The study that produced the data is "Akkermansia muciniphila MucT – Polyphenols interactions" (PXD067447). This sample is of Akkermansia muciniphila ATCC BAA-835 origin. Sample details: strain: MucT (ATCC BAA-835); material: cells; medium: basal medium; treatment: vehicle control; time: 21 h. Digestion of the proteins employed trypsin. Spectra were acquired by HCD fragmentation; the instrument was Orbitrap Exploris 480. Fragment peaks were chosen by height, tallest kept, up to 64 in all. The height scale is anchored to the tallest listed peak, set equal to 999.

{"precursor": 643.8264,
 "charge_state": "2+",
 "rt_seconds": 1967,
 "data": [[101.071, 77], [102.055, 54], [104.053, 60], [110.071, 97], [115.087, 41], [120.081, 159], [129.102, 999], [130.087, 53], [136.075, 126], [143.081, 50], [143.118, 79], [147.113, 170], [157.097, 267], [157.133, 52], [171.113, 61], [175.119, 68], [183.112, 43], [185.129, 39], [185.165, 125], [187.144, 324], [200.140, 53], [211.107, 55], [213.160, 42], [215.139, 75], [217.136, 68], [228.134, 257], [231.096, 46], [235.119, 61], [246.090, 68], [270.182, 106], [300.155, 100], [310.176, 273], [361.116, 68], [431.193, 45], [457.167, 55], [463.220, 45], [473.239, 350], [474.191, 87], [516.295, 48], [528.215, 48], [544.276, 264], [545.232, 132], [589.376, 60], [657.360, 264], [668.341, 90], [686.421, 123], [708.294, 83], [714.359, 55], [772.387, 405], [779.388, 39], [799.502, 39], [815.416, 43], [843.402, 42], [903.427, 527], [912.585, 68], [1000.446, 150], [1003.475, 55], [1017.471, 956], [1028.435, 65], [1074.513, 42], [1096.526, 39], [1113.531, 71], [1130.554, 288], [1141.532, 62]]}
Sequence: GVINMDLAYYK (confidence 0.99)
Backbone bonds with an ion: 9 of 10
Protein: Uncharacterized protein (Amuc_0513, B2UNY1)
Species: Akkermansia muciniphila
Precursor neutral mass: 1285.638 Da
Explained peaks: 104.05 (M immonium), 129.10 (a2), 130.09 (y1-NH3), 136.08 (Y immonium), 147.11 (y1), 157.10 (b2), 157.13 (internal-LA-CO), 185.13 (internal-LA), 185.17 (internal-VI-CO), 200.14 (internal-IN-CO), 213.16 (internal-VI), 228.13 (internal-IN), 246.09 (internal-NM), 270.18 (b3), 300.16 (internal-DLA), 310.18 (y2), 361.12 (internal-NMD), 431.19 (internal-MDLA), 463.22 (internal-DLAY), 473.24 (y3), 544.28 (y4), 657.36 (y5), 772.39 (y6), 903.43 (y7), 1000.45 (y8-NH3), 1017.47 (y8), 1113.53 (y9-NH3), 1130.55 (y9)